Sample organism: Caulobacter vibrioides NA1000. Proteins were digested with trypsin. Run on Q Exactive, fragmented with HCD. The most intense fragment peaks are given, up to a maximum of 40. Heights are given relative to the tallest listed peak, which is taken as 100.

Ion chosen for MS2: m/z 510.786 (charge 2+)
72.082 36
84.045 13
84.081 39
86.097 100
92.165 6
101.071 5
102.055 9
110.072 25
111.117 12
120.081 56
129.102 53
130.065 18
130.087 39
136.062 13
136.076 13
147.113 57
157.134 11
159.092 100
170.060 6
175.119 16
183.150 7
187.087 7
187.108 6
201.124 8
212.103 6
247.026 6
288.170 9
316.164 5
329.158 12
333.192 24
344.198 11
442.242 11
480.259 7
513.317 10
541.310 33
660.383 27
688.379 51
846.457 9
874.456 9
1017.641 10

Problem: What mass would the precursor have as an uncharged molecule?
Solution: Evaluating 2 × (m/z − 1.00728) gives 1019.557 Da.

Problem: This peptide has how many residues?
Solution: It contains 8 residues.

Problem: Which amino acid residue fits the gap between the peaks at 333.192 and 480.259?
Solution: That is a gap of 147.067, so it matches phenylalanine (F) (residue mass 147.068).

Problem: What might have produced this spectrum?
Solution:
* RGDLVFWK (almost certain, 99%)

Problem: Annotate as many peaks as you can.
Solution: 72.082 [imm(V)], 84.081 [imm(K-17)], 86.097 [imm(L/I)], 120.081 [imm(F)], 129.102 [y1-18], 130.087 [y1-17], 147.113 [y1], 159.092 [imm(W)], 316.164 [y2-17], 329.158 [b3], 333.192 [y2], 442.242 [b4], 480.259 [y3], 513.317 [a5], 541.310 [b5], 660.383 [a6], 688.379 [b6], 846.457 [y7-18], 874.456 [b7]

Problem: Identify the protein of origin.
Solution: NlpC/P60 family protein (CCNA_03031, A0A0H3CC60), residues 224 to 231.

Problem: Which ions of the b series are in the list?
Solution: b3, b4, b5, b6 and b7.

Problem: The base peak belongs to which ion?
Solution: m/z 159.092, ion imm(W), the immonium ion of tryptophan.